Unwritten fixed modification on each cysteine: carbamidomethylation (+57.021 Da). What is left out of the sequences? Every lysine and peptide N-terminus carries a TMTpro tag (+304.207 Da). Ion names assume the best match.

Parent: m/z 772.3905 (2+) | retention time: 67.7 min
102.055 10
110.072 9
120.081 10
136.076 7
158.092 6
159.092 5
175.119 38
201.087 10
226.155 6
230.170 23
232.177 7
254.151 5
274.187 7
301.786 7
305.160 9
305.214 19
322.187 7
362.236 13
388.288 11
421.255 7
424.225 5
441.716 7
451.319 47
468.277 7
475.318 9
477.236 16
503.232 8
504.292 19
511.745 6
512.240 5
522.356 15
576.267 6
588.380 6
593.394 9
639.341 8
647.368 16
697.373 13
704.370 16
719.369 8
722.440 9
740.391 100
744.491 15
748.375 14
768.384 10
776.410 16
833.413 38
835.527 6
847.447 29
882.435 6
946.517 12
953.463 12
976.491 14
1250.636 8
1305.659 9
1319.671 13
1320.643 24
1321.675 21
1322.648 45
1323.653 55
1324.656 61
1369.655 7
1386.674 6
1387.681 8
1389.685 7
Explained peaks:
mz,ion
175.119,y1
322.187,y2
421.255,y3
362.236,b1
475.318,b2
647.368,b4
776.410,b5
847.447,b6
976.491,b7
1369.655,b10
158.092,y1-NH3
305.160,y2-NH3
504.292,y4-CH4SO
704.370,y6-CH4SO
833.413,y7-CH4SO
1305.659,b10-CH4SO
740.391,p-CH4SO^2
102.055,Imm-E
120.081,Imm-F
305.214,cleaved tag
Call: GLGDEAEM[+15.9949]VFR (99%)
Modifications: oxidation on M8; Chemical formula: C60[13C]7H107N15[15N]2O22S; Calculated monoisotopic mass: 1542.7673 Da; Explained intensity: 40%; Observed mass: 1542.766 Da; Residues the ladder does not order: G3-D4

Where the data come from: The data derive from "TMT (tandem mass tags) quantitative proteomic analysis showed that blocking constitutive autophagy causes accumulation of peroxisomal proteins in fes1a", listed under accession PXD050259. The biological material was derived from Arabidopsis thaliana. Experimental condition: material: seedlings; medium: MS solid medium. Enzyme: trypsin. The measurements used Q Exactive HF as the mass spectrometer and HCD for fragmentation.